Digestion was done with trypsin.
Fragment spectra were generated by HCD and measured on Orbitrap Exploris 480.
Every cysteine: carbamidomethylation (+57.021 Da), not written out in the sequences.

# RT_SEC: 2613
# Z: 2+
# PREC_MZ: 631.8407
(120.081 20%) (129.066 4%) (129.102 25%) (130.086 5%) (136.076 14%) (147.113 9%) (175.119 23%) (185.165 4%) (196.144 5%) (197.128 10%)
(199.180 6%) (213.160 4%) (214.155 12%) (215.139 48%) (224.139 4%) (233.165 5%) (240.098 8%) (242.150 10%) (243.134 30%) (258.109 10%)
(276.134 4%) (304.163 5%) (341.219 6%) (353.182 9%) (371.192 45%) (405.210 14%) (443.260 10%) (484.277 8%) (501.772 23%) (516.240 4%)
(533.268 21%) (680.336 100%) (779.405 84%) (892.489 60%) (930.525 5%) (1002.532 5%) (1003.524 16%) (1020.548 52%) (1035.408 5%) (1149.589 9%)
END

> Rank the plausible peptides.
* LEQLVFQTER - confident, 99%

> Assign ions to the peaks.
{"F immonium": 120.081, "y1": 175.119, "internal-LV-CO": 185.165, "internal-LV": 213.160, "internal-QL-CO": 214.155, "a2": 215.139, "internal-EQ-H2O": 240.098, "internal-QL": 242.150, "b2": 243.134, "internal-EQ": 258.109, "internal-FQ": 276.134, "y2": 304.163, "internal-QLV": 341.219, "b3-H2O": 353.182, "b3": 371.192, "y3": 405.210, "b4": 484.277, "y8-H2O²⁺": 501.772, "y4-NH3": 516.240, "y4": 533.268, "y5": 680.336, "y6": 779.405, "y7": 892.489, "y8-H2O": 1002.532, "y8-NH3": 1003.524, "y8": 1020.548, "y9": 1149.589}

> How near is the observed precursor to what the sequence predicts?
m/z calculated: 631.8406. Resulting error: +0.2 ppm.

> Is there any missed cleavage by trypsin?
No.

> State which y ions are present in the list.
y1, y2, y3, y4, y5, y6, y7, y8 and y9.